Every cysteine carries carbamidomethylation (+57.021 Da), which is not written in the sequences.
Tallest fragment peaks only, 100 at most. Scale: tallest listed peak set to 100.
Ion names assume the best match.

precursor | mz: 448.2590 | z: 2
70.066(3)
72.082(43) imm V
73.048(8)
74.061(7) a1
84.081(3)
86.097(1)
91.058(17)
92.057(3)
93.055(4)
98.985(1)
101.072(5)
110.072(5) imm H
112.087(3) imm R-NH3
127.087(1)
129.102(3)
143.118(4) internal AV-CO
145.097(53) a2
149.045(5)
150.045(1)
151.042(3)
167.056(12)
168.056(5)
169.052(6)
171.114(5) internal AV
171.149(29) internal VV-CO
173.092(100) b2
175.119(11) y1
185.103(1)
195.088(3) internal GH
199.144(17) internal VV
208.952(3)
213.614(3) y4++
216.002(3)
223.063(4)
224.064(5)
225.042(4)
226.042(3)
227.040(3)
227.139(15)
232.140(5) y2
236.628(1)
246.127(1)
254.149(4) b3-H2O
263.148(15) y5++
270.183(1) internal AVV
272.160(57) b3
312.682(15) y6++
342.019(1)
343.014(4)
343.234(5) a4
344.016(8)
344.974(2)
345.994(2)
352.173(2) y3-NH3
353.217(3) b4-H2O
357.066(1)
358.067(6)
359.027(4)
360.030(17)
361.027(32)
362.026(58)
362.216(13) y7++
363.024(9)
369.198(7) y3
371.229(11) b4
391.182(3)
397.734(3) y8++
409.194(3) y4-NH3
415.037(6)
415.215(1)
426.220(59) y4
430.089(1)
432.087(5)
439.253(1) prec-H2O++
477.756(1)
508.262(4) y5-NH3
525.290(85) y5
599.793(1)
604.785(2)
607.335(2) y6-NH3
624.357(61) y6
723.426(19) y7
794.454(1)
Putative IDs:
#1 TAVVVGHGR | 0.99
Mods: none
Formula: C38H66N14O11
Error: -0.1 ppm
Share of listed intensity explained: 70%
Bond coverage: 8 of 8
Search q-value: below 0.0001
Protein: Bifunctional protein GlmU (glmU, Q0RCC2)
Protein's organism: Frankia alni
Observed mass: 894.503 Da
Residues whose order the peaks leave open: none

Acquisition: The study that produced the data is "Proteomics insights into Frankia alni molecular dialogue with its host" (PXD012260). The biological material was derived from Frankia alni ACN14a. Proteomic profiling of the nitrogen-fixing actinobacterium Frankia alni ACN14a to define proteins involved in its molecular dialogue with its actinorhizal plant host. The peptides result from digestion with trypsin. These spectra were measured on Q Exactive.